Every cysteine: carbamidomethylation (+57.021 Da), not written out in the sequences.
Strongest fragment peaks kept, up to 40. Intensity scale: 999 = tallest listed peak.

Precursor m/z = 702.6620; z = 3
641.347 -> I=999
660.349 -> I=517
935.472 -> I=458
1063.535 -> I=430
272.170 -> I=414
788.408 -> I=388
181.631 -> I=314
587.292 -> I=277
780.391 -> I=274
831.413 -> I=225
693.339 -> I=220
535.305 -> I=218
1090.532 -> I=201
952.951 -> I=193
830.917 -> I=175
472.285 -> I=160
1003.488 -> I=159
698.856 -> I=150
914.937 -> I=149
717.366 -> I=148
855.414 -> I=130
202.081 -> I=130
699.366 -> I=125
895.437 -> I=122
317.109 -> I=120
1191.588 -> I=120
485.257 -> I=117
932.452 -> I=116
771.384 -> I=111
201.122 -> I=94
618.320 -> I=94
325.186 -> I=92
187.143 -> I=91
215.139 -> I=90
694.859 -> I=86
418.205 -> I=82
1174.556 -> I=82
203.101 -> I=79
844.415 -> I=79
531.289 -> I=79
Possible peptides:
1. SNDETYDPDTLAPALDGRR (0.90)
Modified residues: none
Formula: C87H136N26O35
Precursor mass error: -0.9 ppm
Share of listed intensity explained: 35%
Protein match: Vacuolar amino acid transporter 1 (AVT1, P47082)
Protein positions: 95-113
Measured neutral mass: 2104.964 Da
Stretches of unproven order: S1-N2, P8-D9, T10-R19
Peak annotations:
- y12++, 641.35
- y14++, 780.39
- y15++ isotope, 831.41
- y10++, 535.31
- y17++, 952.95
- y15++, 830.92
- y13++, 698.86
- b2, 202.08
- y16++, 895.44
- b3, 317.11
- y4-H2O, 485.26
- y14-H2O++, 771.38

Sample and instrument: Taxonomy: Saccharomyces cerevisiae. Sample conditions: strain: BY4741; material: isolated vacuoles; genotype: vps35 deletion; time: stationary phase. Protein cleavage by trypsin. Fragment spectra were generated by HCD and measured on Orbitrap Eclipse.